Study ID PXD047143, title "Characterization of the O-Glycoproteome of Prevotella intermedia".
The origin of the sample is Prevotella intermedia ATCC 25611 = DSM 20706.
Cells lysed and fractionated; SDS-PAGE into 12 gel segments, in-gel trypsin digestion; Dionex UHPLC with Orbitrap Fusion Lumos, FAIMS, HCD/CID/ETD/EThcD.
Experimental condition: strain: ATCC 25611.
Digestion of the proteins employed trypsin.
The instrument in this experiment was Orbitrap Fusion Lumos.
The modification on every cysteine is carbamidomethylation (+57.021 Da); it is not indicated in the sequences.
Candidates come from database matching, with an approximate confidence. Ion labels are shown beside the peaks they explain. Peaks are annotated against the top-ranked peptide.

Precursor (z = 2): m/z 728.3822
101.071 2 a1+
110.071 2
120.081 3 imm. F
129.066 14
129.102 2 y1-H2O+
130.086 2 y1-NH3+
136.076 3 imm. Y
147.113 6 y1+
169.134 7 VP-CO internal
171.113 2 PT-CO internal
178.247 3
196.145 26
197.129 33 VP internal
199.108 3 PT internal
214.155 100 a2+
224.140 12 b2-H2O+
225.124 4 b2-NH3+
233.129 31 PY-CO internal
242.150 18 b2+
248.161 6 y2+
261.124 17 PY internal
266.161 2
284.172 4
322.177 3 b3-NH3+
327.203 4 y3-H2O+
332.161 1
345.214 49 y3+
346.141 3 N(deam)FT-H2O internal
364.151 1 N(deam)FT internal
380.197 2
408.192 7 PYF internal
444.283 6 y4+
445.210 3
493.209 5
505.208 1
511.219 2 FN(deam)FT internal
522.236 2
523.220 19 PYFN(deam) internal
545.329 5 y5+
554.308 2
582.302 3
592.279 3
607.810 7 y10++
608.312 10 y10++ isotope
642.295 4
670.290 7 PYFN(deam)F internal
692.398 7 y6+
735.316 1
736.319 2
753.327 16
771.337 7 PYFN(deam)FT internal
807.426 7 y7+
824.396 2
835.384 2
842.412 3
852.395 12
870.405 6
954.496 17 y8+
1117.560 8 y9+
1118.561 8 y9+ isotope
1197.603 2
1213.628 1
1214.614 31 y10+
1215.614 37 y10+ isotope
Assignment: QIPYFN(deam)FTVPTK
Confidence: 99%
PTMs: deamidation on N6
Molecular formula: C71H102N14O19
Theoretical neutral mass: 1454.7446 Da
Backbone bonds with an ion: 10 of 11
From protein: Phosphoenolpyruvate carboxykinase (ATP) (pckA, A0A2D3L7E1)
Location: 471-482
Observed mass: 1454.750 Da
Order not shown by the fragments: Q1-I2